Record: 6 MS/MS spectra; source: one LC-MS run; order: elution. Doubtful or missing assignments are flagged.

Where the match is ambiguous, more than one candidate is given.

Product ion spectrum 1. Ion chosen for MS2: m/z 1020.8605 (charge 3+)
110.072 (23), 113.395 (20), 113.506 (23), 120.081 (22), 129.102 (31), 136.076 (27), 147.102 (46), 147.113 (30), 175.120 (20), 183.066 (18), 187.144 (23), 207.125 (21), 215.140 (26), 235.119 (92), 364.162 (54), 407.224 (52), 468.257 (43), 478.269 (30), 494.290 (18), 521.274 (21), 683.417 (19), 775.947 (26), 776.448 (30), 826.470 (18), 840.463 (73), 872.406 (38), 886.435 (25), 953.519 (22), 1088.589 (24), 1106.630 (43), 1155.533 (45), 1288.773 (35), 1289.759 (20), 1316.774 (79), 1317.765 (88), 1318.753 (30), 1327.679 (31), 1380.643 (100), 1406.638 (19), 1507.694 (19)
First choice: RPVPAIAAATGTPLPHEPQPGDTTYNPYK via the M+1 peak (prob. 90%)
Mods: none; Chemical formula: C138H211N37O42; Measured neutral mass: 3059.560 Da (M+1 peak)
Identified fragments: 110.072 (imm H), 129.102 (y1-H2O), 136.076 (imm Y), 147.113 (y1), 207.125 (int PH-CO), 235.119 (int PH), 364.162 (int PHE), 494.290 (b11-H2O++), 521.274 (y4), 775.947 (b16++), 776.448 (b16++ iso1), 840.463 (b17++), 872.406 (y15++), 886.435 (y7), 1106.630 (b12), 1155.533 (y10), 1288.773 (a14), 1316.774 (b14), 1380.643 (y12)

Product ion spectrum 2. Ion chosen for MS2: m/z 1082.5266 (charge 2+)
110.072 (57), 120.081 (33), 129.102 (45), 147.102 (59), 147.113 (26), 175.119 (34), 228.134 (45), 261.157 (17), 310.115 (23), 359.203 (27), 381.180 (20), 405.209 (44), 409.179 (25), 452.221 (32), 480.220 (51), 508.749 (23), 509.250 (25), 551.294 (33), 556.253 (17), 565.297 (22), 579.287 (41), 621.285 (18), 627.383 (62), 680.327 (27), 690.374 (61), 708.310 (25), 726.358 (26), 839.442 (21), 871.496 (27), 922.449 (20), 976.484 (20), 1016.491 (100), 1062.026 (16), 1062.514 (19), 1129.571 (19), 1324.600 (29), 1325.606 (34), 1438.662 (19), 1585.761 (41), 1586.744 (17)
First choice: AVN[Deamidated]GHVFITWDTLSTDGSNK via the M+1 peak (prob. 75%); or something else (prob. 25%)
Measured neutral mass: 2163.039 Da (M+1 peak)
Identified fragments: 110.072 (imm H), 120.081 (imm F), 129.102 (y1-H2O), 147.113 (y1), 261.157 (y2), 310.115 (int N[Deamidated]GH), 405.209 (y4), 480.220 (b5), 551.294 (a6), 579.287 (b6), 621.285 (y6), 708.310 (y7), 726.358 (b7), 839.442 (b8), 922.449 (y9), 1324.600 (y12), 1325.606 (b12-NH3)

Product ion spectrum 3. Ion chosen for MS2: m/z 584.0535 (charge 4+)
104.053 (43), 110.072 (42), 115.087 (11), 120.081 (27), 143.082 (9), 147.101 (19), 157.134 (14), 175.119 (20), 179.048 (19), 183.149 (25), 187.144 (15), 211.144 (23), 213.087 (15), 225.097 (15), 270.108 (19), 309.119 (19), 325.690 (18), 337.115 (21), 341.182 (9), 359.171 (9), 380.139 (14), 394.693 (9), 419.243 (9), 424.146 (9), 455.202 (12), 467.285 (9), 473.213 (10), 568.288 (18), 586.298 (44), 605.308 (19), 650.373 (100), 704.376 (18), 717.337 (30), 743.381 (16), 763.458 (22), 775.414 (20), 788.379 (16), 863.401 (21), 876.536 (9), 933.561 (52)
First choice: HSFTLMAAGDGPDVGLLPHQLR via the M+1 peak (prob. 90%)
Mods: none; Chemical formula: C103H162N30O30S; Measured neutral mass: 2332.185 Da (M+1 peak)
Identified fragments: 104.053 (imm M), 110.072 (imm H), 115.087 (int AA-CO), 120.081 (imm F), 143.082 (int AA), 175.119 (y1), 183.149 (int LP-CO), 211.144 (int LP), 213.087 (int PD), 225.097 (b2), 270.108 (int DGP), 325.690 (y5++), 359.171 (b6++), 394.693 (b7++), 455.202 (b4-H2O), 467.285 (y8++), 473.213 (b4), 568.288 (b5-H2O), 586.298 (b5), 650.373 (y5), 717.337 (b6), 763.458 (y6), 788.379 (b7), 876.536 (y7), 933.561 (y8)

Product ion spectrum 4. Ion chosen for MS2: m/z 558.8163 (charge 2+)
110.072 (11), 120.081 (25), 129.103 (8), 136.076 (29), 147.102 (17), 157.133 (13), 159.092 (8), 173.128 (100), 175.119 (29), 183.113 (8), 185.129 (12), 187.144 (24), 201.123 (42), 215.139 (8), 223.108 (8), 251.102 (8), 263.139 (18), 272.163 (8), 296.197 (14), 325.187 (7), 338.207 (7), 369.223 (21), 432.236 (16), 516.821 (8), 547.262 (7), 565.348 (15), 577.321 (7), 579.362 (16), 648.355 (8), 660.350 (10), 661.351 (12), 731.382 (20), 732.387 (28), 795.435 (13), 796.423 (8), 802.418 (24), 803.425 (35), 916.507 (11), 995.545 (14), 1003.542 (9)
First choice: LSIAALDAWR via the M+1 peak (prob. 99%)
Mods: none; Chemical formula: C51H82N14O14; Measured neutral mass: 1115.618 Da (M+1 peak)
Identified fragments: 157.133 (int IA-CO), 159.092 (imm W), 173.128 (a2), 175.119 (y1), 183.113 (b2-H2O), 185.129 (int IA), 201.123 (b2), 272.163 (int SIA), 296.197 (b3-H2O), 432.236 (y3), 547.262 (y4), 660.350 (y5), 661.351 (y5 iso1), 731.382 (y6), 732.387 (y6 iso1), 802.418 (y7), 803.425 (y7 iso1)

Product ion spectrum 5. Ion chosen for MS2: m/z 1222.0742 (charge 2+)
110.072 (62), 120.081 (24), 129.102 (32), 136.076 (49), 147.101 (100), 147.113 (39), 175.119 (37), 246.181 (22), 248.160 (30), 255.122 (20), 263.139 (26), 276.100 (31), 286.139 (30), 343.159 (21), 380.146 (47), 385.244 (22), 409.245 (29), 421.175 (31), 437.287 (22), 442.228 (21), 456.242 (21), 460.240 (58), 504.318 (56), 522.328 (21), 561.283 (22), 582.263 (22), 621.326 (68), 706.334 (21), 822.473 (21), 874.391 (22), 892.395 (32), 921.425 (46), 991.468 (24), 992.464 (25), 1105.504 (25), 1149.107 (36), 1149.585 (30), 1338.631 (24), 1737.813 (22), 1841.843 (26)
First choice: unknown
Measured neutral mass: 2442.134 Da

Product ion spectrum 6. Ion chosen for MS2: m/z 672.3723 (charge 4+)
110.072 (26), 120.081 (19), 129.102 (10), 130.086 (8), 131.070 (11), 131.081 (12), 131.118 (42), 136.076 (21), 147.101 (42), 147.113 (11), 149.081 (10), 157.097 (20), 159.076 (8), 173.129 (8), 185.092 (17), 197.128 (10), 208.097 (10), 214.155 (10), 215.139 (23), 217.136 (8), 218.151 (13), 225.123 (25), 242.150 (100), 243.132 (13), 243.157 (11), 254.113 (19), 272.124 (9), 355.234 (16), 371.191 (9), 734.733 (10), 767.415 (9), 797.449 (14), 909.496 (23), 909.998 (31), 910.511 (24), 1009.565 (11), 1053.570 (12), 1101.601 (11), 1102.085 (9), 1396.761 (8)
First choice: LQLEPSSIGGGIHSQASIISHELLAK via the M+1 peak (prob. 90%)
Mods: none; Chemical formula: C118H197N33O38; Measured neutral mass: 2685.460 Da (M+1 peak)
Identified fragments: 110.072 (imm H), 129.102 (y1-H2O), 130.086 (y1-NH3), 131.081 (int AS-CO), 147.113 (y1), 157.097 (int PS-CO), 159.076 (int AS), 185.092 (int PS), 214.155 (a2), 215.139 (int LE-CO), 218.151 (y2), 225.123 (b2-NH3), 242.150 (b2), 243.132 (int LE), 254.113 (int PSS-H2O), 272.124 (int PSS), 355.234 (b3), 371.191 (int QLE), 734.733 (y22+++), 767.415 (y14++), 797.449 (y7), 909.496 (y18++), 909.998 (y18++ iso1), 1009.565 (y20++), 1101.601 (y22++), 1396.761 (y13)

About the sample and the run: Origin (species): Chlamydomonas reinhardtii. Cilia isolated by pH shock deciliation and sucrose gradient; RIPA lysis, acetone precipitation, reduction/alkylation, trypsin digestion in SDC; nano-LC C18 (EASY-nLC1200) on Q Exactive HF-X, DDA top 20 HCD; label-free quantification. Recorded for this sample: strain: 21gr (CC-1690, mt+); genotype: wild type; material: cilia. Enzyme: trypsin. Fragment ions were generated by HCD.